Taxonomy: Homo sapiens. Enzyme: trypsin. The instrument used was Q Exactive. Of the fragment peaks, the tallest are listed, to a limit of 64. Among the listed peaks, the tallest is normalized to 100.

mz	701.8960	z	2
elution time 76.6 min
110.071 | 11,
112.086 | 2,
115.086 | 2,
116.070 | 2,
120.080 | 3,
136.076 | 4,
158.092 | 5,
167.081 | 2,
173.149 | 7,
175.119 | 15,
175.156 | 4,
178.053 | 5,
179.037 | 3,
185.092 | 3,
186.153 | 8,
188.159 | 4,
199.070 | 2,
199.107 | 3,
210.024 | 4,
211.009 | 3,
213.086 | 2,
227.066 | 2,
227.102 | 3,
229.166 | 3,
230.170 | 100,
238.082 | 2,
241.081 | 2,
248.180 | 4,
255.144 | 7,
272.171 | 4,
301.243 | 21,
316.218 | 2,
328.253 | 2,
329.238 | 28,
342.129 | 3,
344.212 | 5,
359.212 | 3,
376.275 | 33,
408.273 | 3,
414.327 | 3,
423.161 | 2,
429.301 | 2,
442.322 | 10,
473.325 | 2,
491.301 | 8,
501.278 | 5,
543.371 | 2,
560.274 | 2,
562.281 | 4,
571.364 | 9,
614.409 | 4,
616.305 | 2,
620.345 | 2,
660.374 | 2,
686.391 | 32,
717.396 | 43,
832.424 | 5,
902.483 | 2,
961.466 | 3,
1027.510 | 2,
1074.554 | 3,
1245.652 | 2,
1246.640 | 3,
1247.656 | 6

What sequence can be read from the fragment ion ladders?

For precursor m/z 701.8960 and charge 2+: neutral mass 1401.777 Da.

y ladder from the C-terminus, baseline water + proton = 19.018:
y1 376.275: +357.257 = K(+229.16)
y2 491.301: +115.026 = D
y3 620.345: +129.044 = E
y4 717.396: +97.051 = P
y5 832.424: +115.028 = D
y6 961.466: +129.042 = E
y7 1074.554: +113.088 = L/I
Intact peptide (MH+) less the final y ion: 328.23 = V with the terminal +229.16

Stepping through the b ions from the N-terminus, beginning from a proton (1.007):
b1 329.238: +328.231 = V with the terminal +229.16
b2 442.322: +113.084 = L/I
b3 571.364: +129.042 = E
b4 686.391: +115.027 = D
b? 1027.510: +341.119 = a gap that this step does not resolve
The last b ion falls 357.26 short of MH+ minus water, which corresponds to K(+229.16)

matched_peptide = [TMT6plex]-VIEDPEDK[TMT6plex]; calculated_mass = 1401.776 Da. The mass differences alone cannot distinguish L from I.

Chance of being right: 0.99
Explained peaks: 376.28 is y1, 491.30 is y2, 620.35 is y3, 717.40 is y4, 832.42 is y5, 961.47 is y6, 1074.55 is y7, 329.24 is b1, 442.32 is b2, 571.36 is b3, 686.39 is b4, 1027.51 is b7, 301.24 is a1, 414.33 is a2, 543.37 is a3, 185.09 is DP-CO internal, 199.11 is PE-CO internal, 213.09 is DP internal, 227.10 is PE internal, 342.13 is EDP internal, 230.17 is tag ion